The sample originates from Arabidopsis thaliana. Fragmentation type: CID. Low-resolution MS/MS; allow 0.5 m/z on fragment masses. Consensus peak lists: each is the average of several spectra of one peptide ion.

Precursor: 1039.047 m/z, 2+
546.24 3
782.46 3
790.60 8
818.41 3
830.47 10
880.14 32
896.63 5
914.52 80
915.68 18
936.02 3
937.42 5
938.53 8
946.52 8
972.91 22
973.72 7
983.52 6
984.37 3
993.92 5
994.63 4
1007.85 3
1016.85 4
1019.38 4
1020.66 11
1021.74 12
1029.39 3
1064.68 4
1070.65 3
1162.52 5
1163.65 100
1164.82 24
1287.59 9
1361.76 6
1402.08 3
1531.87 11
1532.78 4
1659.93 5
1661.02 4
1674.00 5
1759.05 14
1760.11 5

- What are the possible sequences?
  (itraq8)-VC(cam)LLGC(cam)GVPTGLGAVWN 99%

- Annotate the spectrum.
  y5 (546.24) | b4 (790.60) | b5-NH3 (830.47) | y9-H2O (896.63) | y9 (914.52) | y9+i (915.68) | b7 (1064.68) | y11 (1070.65) | b8 (1163.65) | b8+i (1164.82) | y13 (1287.59) | b10 (1361.76) | b12 (1531.87) | b12+i (1532.78) | b14 (1659.93) | b14+i (1661.02) | y16 (1674.00) | b15 (1759.05) | b15+i (1760.11)

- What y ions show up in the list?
  y5, y9, y11, y13 and y16.

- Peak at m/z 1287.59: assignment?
  The m/z 1287.59 peak is y13, meaning the last 13 residues (GCGVPTGLGAVWN), charge 1+.

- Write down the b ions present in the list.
  b4, b7, b8, b10, b12, b14 and b15.

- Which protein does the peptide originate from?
  Alcohol dehydrogenase class-3 (ADH2, Q96533), residues 172 to 188.